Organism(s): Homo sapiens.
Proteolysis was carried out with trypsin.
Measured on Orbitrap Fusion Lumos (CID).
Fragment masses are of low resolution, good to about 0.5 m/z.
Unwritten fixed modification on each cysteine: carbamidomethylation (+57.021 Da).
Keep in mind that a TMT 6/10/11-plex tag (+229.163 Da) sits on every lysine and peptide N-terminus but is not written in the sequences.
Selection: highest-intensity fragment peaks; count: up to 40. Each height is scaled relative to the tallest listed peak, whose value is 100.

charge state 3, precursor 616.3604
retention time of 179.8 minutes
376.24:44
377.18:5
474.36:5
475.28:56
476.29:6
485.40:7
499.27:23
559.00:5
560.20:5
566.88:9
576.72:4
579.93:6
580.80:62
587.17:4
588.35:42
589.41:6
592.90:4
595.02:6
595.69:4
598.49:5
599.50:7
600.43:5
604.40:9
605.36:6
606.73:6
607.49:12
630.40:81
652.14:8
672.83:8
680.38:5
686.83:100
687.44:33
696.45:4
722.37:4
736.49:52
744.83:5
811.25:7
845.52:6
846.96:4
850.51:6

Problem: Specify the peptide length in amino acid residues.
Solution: The peptide has 11 residues.

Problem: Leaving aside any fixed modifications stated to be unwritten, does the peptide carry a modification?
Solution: Modifications to report: none.

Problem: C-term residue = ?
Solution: Lysine (K)

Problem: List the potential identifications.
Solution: {"AHELMWYVLVK": "firm, 99%"}

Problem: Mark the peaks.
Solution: 376.24 = y(1), 475.28 = y(2), 588.35 = y(3), 687.44 = y(4), 850.51 = y(5), 680.38 = b(4), 499.27 = b(6) 2+, 580.80 = b(7) 2+, 630.40 = b(8) 2+, 686.83 = b(9) 2+, 736.49 = b(10) 2+, 377.18 = y(1) iso1, 476.29 = y(2) iso1, 589.41 = y(3) iso1

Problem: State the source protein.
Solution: Necdin (NDN, Q99608), residues 102 to 112.

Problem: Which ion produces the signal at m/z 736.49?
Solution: The ion at m/z 736.49 is b(10) 2+, corresponding to the first 10 residues (AHELMWYVLV), charge 2+.

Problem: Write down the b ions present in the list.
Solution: b4, b6, b7, b8, b9 and b10.

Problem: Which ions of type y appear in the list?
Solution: y1, y2, y3, y4 and y5.